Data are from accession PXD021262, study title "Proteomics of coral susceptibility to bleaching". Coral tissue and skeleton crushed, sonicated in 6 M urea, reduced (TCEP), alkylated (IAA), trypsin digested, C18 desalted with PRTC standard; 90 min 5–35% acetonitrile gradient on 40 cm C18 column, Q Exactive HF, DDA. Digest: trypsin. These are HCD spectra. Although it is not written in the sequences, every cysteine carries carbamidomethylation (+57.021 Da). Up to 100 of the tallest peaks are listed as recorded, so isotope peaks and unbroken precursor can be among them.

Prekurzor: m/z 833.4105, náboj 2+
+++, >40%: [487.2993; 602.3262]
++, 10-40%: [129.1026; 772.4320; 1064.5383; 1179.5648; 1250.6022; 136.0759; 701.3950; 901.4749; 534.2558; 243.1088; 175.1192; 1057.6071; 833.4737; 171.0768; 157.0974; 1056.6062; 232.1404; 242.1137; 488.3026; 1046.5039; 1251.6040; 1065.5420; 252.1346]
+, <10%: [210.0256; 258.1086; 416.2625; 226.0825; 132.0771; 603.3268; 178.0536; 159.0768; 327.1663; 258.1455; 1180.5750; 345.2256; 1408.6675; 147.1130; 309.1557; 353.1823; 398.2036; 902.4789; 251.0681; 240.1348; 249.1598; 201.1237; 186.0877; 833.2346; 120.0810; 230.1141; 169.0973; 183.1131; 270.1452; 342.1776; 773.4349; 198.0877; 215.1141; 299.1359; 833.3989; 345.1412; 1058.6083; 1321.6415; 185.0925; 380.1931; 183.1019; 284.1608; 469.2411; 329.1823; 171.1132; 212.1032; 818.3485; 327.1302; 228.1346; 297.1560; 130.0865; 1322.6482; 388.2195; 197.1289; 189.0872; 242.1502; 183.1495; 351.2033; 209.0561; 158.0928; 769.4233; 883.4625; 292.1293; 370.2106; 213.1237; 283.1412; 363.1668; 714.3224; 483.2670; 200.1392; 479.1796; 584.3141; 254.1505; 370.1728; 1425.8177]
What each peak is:
y1 +R	175.1192
y2 +G	232.1404
y3 +L	345.2256
y4 +A	416.2625
y5 +A	487.2993
y6 +N(deam)	602.3262
y7 +V	701.3950
y8 +A	772.4320
y9 +E	901.4749
y10 +Y	1064.5383
y11 +D	1179.5648
y12 +A	1250.6022
y13 +A	1321.6415
y14 +S	1408.6675
b2 +GV	157.0974
b3 +T	258.1455
y1-NH3	158.0928
y2-NH3	215.1141
y9-H2O	883.4625
b3-H2O	240.1348
b4-H2O	327.1663
b5-H2O	398.2036
b6-H2O	469.2411
a2	129.1026
int. SA	159.0768
int. TS-H2O	171.0768
int. AV	171.1132
int. VT-H2O	183.1131
int. TS	189.0872
int. VT	201.1237
int. SAA-H2O	212.1032
int. SAA	230.1141
int. ALG	242.1502
int. AAD	258.1086
int. SAAD	345.1412
int. ADYE	479.1796
imm. Y	136.0759
y5 isotope	488.3026
y6 isotope	603.3268
y8 isotope	773.4349
y9 isotope	902.4789
y10 isotope	1065.5420
y11 isotope	1180.5750
y12 isotope	1251.6040
y13 isotope	1322.6482
What it could be: {"GVTSAADYEAVN(deam)AALGR": "50%", "GVTSAADYEAVN(deam)AAIGR": "50%"}
These differ only by I and L, which have the same mass.
Precursor neutral mass: 1664.806 Da